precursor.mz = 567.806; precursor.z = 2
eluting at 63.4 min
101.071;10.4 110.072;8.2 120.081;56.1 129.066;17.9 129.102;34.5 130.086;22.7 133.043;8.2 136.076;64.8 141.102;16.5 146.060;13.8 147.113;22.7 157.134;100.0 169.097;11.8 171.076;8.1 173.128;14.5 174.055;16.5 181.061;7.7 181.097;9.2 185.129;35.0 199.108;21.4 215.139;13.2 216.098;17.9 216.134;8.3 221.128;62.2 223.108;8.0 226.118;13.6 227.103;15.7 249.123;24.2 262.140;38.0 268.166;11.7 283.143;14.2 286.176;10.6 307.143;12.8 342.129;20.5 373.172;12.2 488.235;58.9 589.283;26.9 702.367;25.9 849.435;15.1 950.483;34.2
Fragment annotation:
147.113: y_1
262.140: y_2
488.235: y_4
589.283: y_5
702.367: y_6
849.435: y_7
950.483: y_8
185.129: b_2
286.176: b_3
129.102: y_1-H2O
130.086: y_1-NH3
373.172: y_3-H2O
268.166: b_3-H2O
157.134: a_2
181.097: internal-TP-H2O
199.108: internal-TP
215.139: internal-IT
221.128: internal-TF-CO
227.103: internal-PE
249.123: internal-TF
342.129: internal-PED
120.081: immonium F
Interpretation: AITFLTPEDK - 0.99
Calculated mass: 1133.5968 Da | Share of listed intensity explained: 71% | Observed mass: 1133.597 Da | Residues the ladder does not order: A1-I2, P7-E8

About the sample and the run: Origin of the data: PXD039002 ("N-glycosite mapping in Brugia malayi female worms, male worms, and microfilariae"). Sample source (organism): Brugia malayi. Recorded for this sample: material: microfilariae; time: microfilariae; treatment: PNGase F deglycosylation in 18O water; extract: total tryptic peptides (no enrichment). Proteolytic enzyme: trypsin. Recorded with HCD fragmentation (instrument: Q Exactive).